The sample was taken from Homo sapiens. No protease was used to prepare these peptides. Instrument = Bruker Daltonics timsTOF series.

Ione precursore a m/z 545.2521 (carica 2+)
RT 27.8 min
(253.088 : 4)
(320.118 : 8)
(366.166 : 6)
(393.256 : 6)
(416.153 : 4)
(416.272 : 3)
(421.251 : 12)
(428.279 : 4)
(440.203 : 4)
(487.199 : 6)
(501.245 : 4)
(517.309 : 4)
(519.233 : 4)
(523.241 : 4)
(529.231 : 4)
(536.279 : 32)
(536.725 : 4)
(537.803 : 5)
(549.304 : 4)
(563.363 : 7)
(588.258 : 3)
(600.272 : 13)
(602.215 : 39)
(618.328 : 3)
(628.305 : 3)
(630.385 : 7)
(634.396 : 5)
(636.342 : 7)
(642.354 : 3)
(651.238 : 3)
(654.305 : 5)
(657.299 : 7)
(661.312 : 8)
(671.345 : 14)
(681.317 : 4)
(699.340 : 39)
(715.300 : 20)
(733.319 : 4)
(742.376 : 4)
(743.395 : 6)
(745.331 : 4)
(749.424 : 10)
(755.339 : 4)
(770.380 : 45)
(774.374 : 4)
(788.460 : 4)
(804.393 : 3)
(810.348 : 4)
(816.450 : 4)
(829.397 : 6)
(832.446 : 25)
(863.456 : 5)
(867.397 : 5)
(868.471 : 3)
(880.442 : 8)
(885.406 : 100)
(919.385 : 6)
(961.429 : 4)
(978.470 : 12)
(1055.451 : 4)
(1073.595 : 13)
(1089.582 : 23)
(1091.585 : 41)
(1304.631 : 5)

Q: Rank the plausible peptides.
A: AVIHDYADW (prob. 99%)

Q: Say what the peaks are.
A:
| m/z | ion |
|---|---|
| 320.118 | y2 |
| 919.385 | y7 |
| 421.251 | b4 |
| 536.279 | b5 |
| 699.340 | b6 |
| 770.380 | b7 |
| 885.406 | b8 |
| 651.238 | y5-H2O |
| 867.397 | b8-H2O |
| 393.256 | a4 |
| 671.345 | a6 |
| 742.376 | a7 |
| 416.153 | internal HDY |
| 529.231 | internal IHDY |

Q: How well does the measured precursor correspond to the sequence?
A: Theory gives m/z 545.2536; the error is then -2.8 ppm.

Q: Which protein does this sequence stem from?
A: Nuclear pore complex protein Nup98-Nup96 (NUP98, P52948), residues 1244 to 1252.